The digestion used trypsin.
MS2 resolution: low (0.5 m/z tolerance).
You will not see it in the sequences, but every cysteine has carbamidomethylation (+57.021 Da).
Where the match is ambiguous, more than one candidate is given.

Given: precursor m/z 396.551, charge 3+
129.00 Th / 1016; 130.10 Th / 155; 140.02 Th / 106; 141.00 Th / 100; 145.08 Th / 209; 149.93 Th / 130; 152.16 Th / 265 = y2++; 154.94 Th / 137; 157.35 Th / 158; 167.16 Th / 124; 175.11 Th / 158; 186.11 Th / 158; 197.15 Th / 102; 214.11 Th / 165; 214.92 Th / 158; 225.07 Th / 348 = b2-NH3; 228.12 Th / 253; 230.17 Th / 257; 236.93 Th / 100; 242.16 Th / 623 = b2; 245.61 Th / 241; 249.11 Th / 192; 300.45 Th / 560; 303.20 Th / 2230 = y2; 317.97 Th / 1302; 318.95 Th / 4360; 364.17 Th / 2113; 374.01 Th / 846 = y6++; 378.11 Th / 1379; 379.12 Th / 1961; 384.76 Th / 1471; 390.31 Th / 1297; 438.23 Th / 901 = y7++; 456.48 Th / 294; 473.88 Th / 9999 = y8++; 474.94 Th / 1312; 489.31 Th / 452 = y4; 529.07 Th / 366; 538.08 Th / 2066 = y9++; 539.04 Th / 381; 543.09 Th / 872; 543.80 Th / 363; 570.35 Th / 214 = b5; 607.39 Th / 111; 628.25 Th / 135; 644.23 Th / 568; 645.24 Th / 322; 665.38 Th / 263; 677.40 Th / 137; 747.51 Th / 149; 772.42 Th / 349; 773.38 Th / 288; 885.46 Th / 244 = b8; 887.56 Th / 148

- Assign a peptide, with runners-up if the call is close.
  - IKAQEEADKR	99%